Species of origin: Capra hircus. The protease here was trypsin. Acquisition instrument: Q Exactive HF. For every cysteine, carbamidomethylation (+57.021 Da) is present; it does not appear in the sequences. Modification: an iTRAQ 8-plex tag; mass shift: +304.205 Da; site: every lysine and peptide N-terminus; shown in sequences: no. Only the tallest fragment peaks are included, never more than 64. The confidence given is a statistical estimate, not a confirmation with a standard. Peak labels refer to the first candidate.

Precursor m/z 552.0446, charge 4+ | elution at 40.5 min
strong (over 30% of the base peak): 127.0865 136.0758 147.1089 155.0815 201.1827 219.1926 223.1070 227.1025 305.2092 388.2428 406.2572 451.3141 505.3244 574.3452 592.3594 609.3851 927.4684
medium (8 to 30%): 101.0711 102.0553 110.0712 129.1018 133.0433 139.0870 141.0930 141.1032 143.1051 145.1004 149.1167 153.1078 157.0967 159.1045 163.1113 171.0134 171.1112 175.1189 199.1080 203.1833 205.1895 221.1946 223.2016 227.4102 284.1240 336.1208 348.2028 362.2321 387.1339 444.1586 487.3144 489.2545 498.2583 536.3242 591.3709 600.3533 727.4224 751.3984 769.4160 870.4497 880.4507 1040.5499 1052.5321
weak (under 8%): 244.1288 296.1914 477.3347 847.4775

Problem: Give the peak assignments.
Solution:
  102.0553 E immonium
  133.0433 C(cam) immonium
  136.0758 Y immonium
  284.1240 int(GPE)
  296.1914 y3-H2O^2
  305.2092 intact tag
  387.1339 int(PEC)
  406.2572 b1
  451.3141 y1
  477.3347 a2
  487.3144 b2-H2O
  489.2545 y6-H2O^2
  498.2583 y6^2
  505.3244 b2
  574.3452 b3-H2O
  591.3709 y3-H2O
  592.3594 b3
  609.3851 y3
  751.3984 y4-H2O
  769.4160 y4
  870.4497 b5
  880.4507 y5-H2O
  927.4684 b6
  1040.5499 b7
  1052.5321 y7

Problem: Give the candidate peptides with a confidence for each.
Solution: TVSYN[+0.9840]GILGPECGTK
Certainty: confident

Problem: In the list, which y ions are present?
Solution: y1, y3, y4, y6 and y7.